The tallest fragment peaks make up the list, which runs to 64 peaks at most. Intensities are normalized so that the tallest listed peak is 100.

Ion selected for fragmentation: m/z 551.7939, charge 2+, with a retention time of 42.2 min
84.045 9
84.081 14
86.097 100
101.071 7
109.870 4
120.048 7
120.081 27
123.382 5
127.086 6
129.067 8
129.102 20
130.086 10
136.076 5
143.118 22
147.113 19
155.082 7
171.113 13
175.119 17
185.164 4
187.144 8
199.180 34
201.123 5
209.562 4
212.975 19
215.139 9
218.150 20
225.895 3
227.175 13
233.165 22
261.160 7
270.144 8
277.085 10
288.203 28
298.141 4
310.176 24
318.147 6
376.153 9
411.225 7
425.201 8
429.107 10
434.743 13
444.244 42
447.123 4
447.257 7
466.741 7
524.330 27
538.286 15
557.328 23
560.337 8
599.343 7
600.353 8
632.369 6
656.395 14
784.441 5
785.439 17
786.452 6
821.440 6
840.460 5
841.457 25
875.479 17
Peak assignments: 147.113: y1+, 218.150: y2+, 444.244: y4+, 557.328: y5+, 656.395: y6+, 785.439: y7+, 466.741: y8++, 171.113: b2+, 318.147: b3+, 129.102: y1-H2O+, 130.086: y1-NH3+, 201.123: y2-NH3+, 434.743: y8-CH4SO++, 821.440: b8-CH4SO+, 143.118: a2+, 298.141: int PEA, 376.153: int M(ox)EV, 411.225: int LPEA, 84.045: Imm-E-H2O, 84.081: Imm-K-NH3, 86.097: Imm-L/I
Top hit: GLM(ox)EVLPEAK
Estimated confidence: almost certain, 99%
Modifications: oxidation on M3
Elemental formula: C48H83N11O16S
Monoisotopic mass: 1101.5740 Da
Precursor error: -0.7 ppm
Share of listed intensity explained: 46%
Residues whose order the peaks leave open: G1-L2, P7-E8

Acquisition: The sample was prepared from Bos taurus. Experimental condition: strain: German Holstein; material: kidney cortex and medulla; medium: total mixed ration, 15% crude protein. Digestion was done with trypsin. MS instrument: Q Exactive HF.